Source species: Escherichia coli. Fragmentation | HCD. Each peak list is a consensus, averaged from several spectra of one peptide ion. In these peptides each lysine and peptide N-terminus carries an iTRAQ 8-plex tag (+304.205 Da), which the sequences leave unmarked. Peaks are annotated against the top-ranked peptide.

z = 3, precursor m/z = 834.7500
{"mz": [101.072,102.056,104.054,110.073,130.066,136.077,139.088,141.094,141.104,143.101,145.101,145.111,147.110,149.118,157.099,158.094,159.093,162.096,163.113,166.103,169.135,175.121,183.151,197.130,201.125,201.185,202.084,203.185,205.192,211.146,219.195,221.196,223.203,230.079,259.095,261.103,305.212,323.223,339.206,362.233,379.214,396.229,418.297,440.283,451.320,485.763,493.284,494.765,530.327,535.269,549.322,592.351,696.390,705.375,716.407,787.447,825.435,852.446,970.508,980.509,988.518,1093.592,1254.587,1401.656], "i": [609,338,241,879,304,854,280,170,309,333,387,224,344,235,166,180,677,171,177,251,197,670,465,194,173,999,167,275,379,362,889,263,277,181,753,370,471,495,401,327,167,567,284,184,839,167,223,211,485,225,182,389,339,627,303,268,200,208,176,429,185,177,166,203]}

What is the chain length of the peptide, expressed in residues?
Its length is 20 residues.

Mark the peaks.
  102.06 imm. E
  158.09 y1-NH3
  159.09 imm. W
  175.12 y1
  305.21 cleaved tag
  362.23 b1
  379.21 y3
  530.33 b3
  549.32 y5
  696.39 y6
  716.41 b4
  787.45 b5
  825.44 y7
  970.51 b7-H2O
  988.52 b7
  1254.59 y11
  1401.66 y12

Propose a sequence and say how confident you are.
* GPAWANSLFEDNAEFGLGFR, probability 0.99

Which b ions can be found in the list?
b1, b3, b4, b5 and b7.

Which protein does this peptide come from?
Probable pyruvate-flavodoxin oxidoreductase (ydbK, P52647), residues 868 to 887.